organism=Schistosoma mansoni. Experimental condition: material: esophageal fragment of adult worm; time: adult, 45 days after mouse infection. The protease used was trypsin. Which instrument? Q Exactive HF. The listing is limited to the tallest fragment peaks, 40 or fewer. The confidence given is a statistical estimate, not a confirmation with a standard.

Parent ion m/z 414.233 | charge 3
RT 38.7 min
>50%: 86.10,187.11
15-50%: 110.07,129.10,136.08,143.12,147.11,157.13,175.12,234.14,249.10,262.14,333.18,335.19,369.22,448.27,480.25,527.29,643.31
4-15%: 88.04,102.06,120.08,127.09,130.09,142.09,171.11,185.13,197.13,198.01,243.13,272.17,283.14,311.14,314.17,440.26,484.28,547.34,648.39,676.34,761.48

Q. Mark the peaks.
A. 147.11 y1 +K; 234.14 y2 +S; 335.19 y3 +T; 448.27 y4 +L; 547.34 y5 +V; 648.39 y6 +T; 761.48 y7 +L; 129.10 y1-H2O; 130.09 y1-NH3; 676.34 b6-H2O; 88.04 a1; 187.11 a2; 86.10 imm(L/I); 110.07 imm(H)

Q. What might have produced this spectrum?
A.
1. DVQHLTVLTSK 99%
Another precursor seems to contribute: AVIEAVESAPPR [z=3] - 171.11 b2; 175.12 y1; 272.17 y2; 369.22 y3; 440.26 y4; 484.28 b5; 527.29 y5